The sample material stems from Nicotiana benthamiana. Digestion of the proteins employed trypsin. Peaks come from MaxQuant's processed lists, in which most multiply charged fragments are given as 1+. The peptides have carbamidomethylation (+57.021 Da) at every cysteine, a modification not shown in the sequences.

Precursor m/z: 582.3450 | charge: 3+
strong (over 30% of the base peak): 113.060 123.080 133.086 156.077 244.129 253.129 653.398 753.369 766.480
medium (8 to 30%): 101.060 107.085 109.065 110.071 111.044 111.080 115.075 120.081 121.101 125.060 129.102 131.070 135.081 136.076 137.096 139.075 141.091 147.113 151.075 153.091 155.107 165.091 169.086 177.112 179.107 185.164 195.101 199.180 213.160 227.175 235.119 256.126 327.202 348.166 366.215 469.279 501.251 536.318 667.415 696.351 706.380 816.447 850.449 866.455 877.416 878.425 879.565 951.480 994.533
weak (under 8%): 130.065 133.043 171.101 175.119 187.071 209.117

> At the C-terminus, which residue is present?
Histidine, written H.

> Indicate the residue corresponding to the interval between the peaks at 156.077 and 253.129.
Difference 97.052, in line with proline (P) (residue mass 97.053).

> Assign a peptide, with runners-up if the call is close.
IVQQIAILIGCAVLPH
Confidence: near certain

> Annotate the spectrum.
156.077 = y1; 253.129 = y2; 366.215 = y3; 536.318 = y5; 696.351 = y6; 753.369 = y7; 866.455 = y8; 213.160 = b2; 469.279 = b4; 653.398 = b6; 766.480 = b7; 879.565 = b8; 235.119 = y2-H2O; 185.164 = a2; 110.071 = Imm-H; 133.043 = Imm-C(cam)

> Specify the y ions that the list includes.
y1, y2, y3, y5, y6, y7 and y8.

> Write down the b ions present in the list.
b2, b4, b6, b7 and b8.